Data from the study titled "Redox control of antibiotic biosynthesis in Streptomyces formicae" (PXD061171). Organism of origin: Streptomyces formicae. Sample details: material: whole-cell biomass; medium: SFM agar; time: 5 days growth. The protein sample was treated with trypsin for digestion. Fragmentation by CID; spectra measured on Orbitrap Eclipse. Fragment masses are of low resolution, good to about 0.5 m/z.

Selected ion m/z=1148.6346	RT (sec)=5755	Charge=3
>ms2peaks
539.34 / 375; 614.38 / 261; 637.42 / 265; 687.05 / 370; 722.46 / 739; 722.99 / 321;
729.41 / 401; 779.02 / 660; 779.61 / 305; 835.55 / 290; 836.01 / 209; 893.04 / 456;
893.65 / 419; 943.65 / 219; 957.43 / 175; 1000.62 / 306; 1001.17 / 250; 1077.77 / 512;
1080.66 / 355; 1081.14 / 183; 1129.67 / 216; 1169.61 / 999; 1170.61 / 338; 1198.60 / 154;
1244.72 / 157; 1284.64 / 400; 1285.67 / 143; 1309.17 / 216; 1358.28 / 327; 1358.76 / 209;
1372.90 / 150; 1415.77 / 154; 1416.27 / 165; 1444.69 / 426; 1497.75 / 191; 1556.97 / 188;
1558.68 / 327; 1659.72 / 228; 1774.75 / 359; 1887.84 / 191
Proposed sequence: [TMTpro]-K[TMTpro]LNIPVVAILDTNC[Carbamidomethyl]DPDEVDYK[TMTpro] (99%)
Modified residues: a TMTpro tag on the N-terminus, a TMTpro tag on K1, carbamidomethylation on C14 and a TMTpro tag on K22
Calculated monoisotopic mass: 3442.8839 Da
Backbone bonds with an ion: 16 of 21
Taxon: Streptomyces formicae
Residues whose order the peaks leave open: K1-I4, P5-V6, P16-D17
Peaks accounted for:
m/z 539.34: b4(2+)
m/z 614.38: y2
m/z 637.42: b6(2+)
m/z 687.05: b7(2+)
m/z 722.46: b8(2+)
m/z 729.41: y3
m/z 779.02: b9(2+)
m/z 835.55: b10(2+)
m/z 893.04: b11(2+)
m/z 943.65: b12(2+)
m/z 957.43: y5
m/z 1000.62: b13(2+)
m/z 1077.77: b4
m/z 1080.66: b14(2+)
m/z 1169.61: y7
m/z 1170.61: y7+i
m/z 1284.64: y8
m/z 1285.67: y8+i
m/z 1309.17: b18(2+)
m/z 1358.28: b19(2+)
m/z 1372.90: b7
m/z 1415.77: b20(2+)
m/z 1444.69: y9
m/z 1497.75: b21(2+)
m/z 1556.97: b9
m/z 1558.68: y10
m/z 1659.72: y11
m/z 1774.75: y12
m/z 1887.84: y13